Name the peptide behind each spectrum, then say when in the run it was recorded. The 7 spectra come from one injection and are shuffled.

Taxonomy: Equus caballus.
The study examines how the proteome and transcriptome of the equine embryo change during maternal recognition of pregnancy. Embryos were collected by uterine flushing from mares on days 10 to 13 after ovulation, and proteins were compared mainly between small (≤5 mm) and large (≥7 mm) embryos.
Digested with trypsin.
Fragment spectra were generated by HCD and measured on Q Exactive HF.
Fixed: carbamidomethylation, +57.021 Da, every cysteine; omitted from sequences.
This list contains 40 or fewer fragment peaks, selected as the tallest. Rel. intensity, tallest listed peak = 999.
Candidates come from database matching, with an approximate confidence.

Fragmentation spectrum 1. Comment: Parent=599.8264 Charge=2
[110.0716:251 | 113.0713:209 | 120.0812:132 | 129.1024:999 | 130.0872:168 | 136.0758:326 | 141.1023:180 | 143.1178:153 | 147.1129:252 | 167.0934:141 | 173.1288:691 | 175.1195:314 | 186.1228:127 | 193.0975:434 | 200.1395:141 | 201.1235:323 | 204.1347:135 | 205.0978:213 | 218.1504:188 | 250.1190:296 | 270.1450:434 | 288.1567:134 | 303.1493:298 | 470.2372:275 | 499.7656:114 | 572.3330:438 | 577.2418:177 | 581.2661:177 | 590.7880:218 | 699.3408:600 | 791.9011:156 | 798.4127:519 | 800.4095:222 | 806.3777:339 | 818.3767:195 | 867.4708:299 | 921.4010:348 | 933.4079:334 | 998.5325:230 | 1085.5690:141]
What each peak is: 147.1129 (y1), 218.1504 (y2), 470.2372 (y4), 699.3408 (y6), 798.4127 (y7), 998.5325 (y9), 499.7656 (y9^2), 1085.5690 (y10), 201.1235 (b2), 288.1567 (b3), 129.1024 (y1-H2O), 130.0872 (y1-NH3), 200.1395 (y2-H2O), 581.2661 (y5-NH3), 270.1450 (b3-H2O), 173.1288 (a2), 110.0716 (Imm-H)
Best match: LSSLVTQHDAK - 99%
RT: 24.6 min

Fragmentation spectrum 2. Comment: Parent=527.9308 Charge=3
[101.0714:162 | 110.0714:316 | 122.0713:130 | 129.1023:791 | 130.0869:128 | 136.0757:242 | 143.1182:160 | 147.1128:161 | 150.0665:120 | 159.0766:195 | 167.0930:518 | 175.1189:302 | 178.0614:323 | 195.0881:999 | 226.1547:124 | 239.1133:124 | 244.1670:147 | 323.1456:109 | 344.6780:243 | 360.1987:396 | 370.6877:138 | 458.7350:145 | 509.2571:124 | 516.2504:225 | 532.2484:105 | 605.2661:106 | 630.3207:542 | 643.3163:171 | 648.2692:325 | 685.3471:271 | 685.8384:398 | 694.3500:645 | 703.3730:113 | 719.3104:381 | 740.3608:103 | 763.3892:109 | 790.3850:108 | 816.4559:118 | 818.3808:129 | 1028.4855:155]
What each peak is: 175.1189 (y1), 360.1987 (y3), 532.2484 (y5), 344.6780 (y6^2), 458.7350 (y8^2), 630.3207 (y11^2), 694.3500 (y12^2), 195.0881 (b2), 323.1456 (b3), 1028.4855 (y9-NH3), 685.3471 (y12-H2O^2), 685.8384 (y12-NH3^2), 167.0930 (a2), 101.0714 (Imm-Q), 110.0714 (Imm-H)
Best match: GHQTLELDRGDGQR - 99%
RT: 23.8 min

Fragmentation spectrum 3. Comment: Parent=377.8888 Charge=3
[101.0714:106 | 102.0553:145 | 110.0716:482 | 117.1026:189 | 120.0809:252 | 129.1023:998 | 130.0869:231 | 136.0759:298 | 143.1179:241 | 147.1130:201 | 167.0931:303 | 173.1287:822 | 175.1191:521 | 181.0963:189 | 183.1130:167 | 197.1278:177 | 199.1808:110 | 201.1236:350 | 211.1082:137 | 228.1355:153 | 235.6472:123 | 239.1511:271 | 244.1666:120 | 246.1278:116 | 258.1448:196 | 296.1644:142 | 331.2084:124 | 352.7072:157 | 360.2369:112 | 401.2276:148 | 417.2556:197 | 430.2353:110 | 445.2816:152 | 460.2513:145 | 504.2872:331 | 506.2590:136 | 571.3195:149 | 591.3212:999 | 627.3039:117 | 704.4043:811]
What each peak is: 175.1191 (y1), 360.2369 (y3), 417.2556 (y4), 504.2872 (y5), 591.3212 (y6), 296.1644 (y6^2), 704.4043 (y7), 352.7072 (y7^2), 228.1355 (b2), 211.1082 (b2-NH3), 101.0714 (Imm-Q)
Best match: VQSILSSGGKR - 99%
RT: 24.4 min

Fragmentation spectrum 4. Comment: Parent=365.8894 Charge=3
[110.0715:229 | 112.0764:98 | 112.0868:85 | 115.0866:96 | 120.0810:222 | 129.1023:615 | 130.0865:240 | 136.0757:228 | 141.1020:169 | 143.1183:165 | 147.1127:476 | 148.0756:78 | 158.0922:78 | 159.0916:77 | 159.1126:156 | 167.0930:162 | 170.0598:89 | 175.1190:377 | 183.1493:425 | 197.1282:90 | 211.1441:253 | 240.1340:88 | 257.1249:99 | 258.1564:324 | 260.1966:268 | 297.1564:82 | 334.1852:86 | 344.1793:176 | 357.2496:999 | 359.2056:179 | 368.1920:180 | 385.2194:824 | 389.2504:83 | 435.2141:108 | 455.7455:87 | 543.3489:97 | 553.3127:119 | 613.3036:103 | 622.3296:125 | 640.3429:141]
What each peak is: 147.1127 (y1), 260.1966 (y2), 357.2496 (y3), 543.3489 (y5), 385.2194 (b4), 553.3127 (b6), 640.3429 (b7), 129.1023 (y1-H2O), 130.0865 (y1-NH3), 240.1340 (b2-NH3), 120.0810 (b2-H2O^2), 368.1920 (b4-NH3), 622.3296 (b7-H2O), 183.1493 (PL-CO internal), 197.1282 (VP internal), 211.1441 (PL internal), 257.1249 (QAG internal), 297.1564 (AGPA internal)
Best match: KQAGPASVPLK - 99%
RT: 24.4 min

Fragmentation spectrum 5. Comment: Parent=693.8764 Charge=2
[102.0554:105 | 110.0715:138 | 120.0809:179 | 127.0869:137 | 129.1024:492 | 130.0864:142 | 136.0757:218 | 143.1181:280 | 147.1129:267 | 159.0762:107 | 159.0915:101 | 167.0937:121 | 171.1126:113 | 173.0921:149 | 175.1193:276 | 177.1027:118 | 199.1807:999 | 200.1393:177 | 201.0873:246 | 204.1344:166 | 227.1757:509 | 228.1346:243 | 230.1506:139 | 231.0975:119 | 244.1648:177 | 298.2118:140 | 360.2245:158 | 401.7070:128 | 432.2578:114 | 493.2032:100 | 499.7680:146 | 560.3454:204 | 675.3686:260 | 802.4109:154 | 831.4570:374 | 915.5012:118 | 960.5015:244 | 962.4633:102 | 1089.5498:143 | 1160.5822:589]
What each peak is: 147.1129 (y1), 360.2245 (y3), 560.3454 (y5), 675.3686 (y6), 831.4570 (y8), 960.5015 (y9), 1089.5498 (y10), 1160.5822 (y11), 227.1757 (b2), 298.2118 (b3), 129.1024 (y1-H2O), 130.0864 (y1-NH3), 199.1807 (a2), 173.0921 (AE-CO internal), 200.1393 (LN-CO internal), 201.0873 (AE internal), 228.1346 (LN internal), 102.0554 (Imm-E)
Best match: LIAEEGVDSLNVK - 99%
RT: 33.4 min

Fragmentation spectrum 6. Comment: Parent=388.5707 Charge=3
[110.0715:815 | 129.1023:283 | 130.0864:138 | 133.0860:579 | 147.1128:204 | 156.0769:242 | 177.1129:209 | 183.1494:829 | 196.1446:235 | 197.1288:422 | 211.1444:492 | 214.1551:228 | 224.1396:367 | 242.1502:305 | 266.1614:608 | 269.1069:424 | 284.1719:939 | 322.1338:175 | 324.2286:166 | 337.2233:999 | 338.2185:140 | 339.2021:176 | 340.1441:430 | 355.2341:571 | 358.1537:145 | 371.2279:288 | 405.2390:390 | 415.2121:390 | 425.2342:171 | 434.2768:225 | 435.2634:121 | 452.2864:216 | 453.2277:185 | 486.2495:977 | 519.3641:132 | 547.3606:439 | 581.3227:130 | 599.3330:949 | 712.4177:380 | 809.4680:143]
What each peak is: 147.1128 (y1), 284.1719 (y2), 415.2121 (y3), 486.2495 (y4), 599.3330 (y5), 712.4177 (y6), 809.4680 (y7), 405.2390 (y7^2), 242.1502 (b2), 355.2341 (b3), 452.2864 (b4), 129.1023 (y1-H2O), 130.0864 (y1-NH3), 266.1614 (y2-H2O), 224.1396 (b2-H2O), 337.2233 (b3-H2O), 434.2768 (b4-H2O), 435.2634 (b4-NH3), 547.3606 (b5-H2O), 214.1551 (a2), 183.1494 (LP-CO internal), 211.1444 (LP internal), 269.1069 (MH internal), 324.2286 (LLP internal), 340.1441 (AMH internal), 453.2277 (LAMH internal), 110.0715 (Imm-H)
Best match: QLLPLLAMHK - 99%
RT: 36.4 min

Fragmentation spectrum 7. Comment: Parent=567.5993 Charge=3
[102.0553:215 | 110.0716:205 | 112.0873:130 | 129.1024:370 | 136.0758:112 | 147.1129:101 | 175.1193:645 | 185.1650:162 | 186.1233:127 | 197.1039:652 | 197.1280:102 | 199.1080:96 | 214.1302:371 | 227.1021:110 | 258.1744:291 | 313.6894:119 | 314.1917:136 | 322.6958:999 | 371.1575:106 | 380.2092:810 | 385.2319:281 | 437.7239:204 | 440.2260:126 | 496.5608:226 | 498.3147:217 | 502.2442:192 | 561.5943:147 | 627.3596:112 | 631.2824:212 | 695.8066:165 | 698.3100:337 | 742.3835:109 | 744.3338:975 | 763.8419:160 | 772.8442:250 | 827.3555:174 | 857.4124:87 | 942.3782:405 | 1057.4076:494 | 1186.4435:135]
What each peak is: 175.1193 (y1), 258.1744 (y4^2), 322.6958 (y5^2), 380.2092 (y6^2), 437.7239 (y7^2), 502.2442 (y8^2), 631.2824 (y10^2), 695.8066 (y11^2), 744.3338 (y12^2), 496.5608 (y12^3), 214.1302 (b2), 440.2260 (b4), 698.3100 (b6), 827.3555 (b7), 942.3782 (b8), 1057.4076 (b9), 1186.4435 (b10), 763.8419 (b13^2), 314.1917 (y2-NH3), 385.2319 (y3-NH3), 498.3147 (y4-NH3), 627.3596 (y5-NH3), 313.6894 (y5-H2O^2), 742.3835 (y6-NH3), 857.4124 (y7-NH3), 197.1039 (b2-NH3), 561.5943 (parent-H2O^3), 199.1080 (PE-CO internal), 227.1021 (PE internal), 102.0553 (Imm-E), 112.0873 (Imm-R-NH3)
Best match: GRPEEEEDDELARR - 99%
RT: 23.8 min